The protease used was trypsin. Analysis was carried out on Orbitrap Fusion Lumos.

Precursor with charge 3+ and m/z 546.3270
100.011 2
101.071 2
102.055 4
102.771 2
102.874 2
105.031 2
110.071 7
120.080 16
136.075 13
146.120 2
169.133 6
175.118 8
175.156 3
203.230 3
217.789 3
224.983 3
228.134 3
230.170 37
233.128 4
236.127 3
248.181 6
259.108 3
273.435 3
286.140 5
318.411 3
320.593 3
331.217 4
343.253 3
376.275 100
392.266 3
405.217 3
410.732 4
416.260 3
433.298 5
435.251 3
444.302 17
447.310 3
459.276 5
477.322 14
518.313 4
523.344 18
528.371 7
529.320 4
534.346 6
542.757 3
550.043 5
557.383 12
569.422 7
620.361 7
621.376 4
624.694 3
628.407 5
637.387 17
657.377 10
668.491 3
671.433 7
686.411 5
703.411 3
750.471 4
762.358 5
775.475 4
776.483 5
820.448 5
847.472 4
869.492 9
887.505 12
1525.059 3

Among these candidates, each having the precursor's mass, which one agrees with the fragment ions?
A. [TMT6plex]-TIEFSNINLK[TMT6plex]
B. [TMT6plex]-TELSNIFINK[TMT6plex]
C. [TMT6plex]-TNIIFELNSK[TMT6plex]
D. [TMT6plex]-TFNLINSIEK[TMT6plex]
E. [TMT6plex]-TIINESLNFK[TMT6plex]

[TMT6plex]-TIINESLNFK[TMT6plex], listed as E.

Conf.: 0.99
Peaks accounted for: 376.275 y1, 230.170 tag ion, 523.344 y2, 444.302 b2, 637.387 y3, 120.080 imm F, 887.505 b6, 557.383 b3, 869.492 b6-H2O, 620.361 y3-NH3, 671.433 b4, 331.217 b1, 750.471 y4, 102.055 imm E, 228.134 internal IN